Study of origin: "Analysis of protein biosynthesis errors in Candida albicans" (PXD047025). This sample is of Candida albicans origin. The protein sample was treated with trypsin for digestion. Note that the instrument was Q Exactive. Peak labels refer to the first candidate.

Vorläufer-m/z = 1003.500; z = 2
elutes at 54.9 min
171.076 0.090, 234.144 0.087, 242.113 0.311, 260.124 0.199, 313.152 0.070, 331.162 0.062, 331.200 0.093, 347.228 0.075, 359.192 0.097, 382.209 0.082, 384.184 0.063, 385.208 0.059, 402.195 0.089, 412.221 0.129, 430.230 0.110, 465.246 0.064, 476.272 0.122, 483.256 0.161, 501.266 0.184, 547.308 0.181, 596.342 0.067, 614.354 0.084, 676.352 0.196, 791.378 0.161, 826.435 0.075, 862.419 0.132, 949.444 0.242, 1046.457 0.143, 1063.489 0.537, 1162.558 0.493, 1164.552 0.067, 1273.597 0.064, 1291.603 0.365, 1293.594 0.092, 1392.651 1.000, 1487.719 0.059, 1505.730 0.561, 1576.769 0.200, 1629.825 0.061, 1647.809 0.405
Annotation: y2 234.144, y3 347.228, y4 476.272, y5 547.308, y6 676.352, y7 791.378, y8 862.419, y9 949.444, y10 1063.489, y11 1162.558, y12 1291.603, y13 1392.651, y14 1505.730, y15 1576.769, y16 1647.809, b3 260.124, b4 359.192, b5 430.230, b6 501.266, b7 614.354, y10-NH3 1046.457, y12-H2O 1273.597, y14-H2O 1487.719, b2-H2O 171.076, b3-H2O 242.113, b5-H2O 412.221, b6-H2O 483.256, b7-H2O 596.342, b9-H2O 826.435, a4 331.200
Best candidate: TSAVAALTEVNSADEAELSK
Confidence in the match: 0.99
Modified residues: none
Chemical formula: C83H140N22O35
Theoretical neutral mass: 2004.9851 Da
Bond coverage: 16 of 19
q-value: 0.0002